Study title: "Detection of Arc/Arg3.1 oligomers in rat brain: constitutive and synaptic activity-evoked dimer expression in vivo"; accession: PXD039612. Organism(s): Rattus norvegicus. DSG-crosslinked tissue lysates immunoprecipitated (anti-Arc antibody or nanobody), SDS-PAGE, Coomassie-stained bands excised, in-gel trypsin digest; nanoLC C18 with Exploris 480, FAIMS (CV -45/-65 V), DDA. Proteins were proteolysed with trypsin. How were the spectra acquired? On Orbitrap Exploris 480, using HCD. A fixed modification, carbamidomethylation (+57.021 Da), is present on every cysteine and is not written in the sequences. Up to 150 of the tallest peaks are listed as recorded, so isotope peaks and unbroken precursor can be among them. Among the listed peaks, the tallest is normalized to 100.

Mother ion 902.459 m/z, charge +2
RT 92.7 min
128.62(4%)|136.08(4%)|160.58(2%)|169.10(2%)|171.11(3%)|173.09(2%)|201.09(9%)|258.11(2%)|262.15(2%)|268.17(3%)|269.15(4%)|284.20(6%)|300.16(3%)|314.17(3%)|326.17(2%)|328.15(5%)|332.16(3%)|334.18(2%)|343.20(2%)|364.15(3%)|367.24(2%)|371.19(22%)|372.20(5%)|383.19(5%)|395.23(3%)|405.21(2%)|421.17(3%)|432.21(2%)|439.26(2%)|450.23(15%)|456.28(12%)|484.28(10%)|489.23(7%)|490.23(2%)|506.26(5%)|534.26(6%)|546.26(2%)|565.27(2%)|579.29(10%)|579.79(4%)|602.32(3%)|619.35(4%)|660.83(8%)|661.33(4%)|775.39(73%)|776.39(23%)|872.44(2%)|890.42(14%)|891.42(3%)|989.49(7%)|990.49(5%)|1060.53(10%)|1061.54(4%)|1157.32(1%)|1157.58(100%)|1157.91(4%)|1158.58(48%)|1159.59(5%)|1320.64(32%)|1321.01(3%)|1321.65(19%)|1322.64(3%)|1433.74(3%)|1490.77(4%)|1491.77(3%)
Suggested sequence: AELGIYPAVDPLDSTSR
P(correct): 99%
PTMs: none | Elemental formula: C79H126N20O28 | Monoisotopic mass: 1802.9050 Da | Intensity explained: 85% | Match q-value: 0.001 | Measured neutral mass: 1802.903 Da | Termini: one end was not made by the enzyme | Residues the ladder does not order: A1-E2, P11-D13, S14-T15, S16-R17
Annotated peaks: 1157.58 -> y11, 775.39 -> y7, 1158.58 -> y11 M+1, 1320.64 -> y12, 776.39 -> y7 M+1, 371.19 -> b4, 1321.65 -> y12 M+1, 450.23 -> y4, 890.42 -> y8, 456.28 -> a5, 484.28 -> b5, 1060.53 -> y10, 579.29 -> y11^2+, 201.09 -> b2, 660.83 -> y12^2+, 989.49 -> y9, 284.20 -> int(LGI), 383.19 -> int(PAVD), 1159.59 -> y11 M+2, 372.20 -> b4 M+1, 990.49 -> y9 M+1, 1061.54 -> y10 M+1, 136.08 -> immonium Y, 661.33 -> y12^2+ M+1, 579.79 -> y11^2+ M+1, 314.17 -> b3, 300.16 -> int(ELG), 891.42 -> y8 M+1, 1433.74 -> y13, 171.11 -> int(LG), 268.17 -> int(PAV), 1322.64 -> y12 M+2, 334.18 -> int(GIY), 169.10 -> int(PA), 326.17 -> int(DPL), 173.09 -> a2, 262.15 -> y2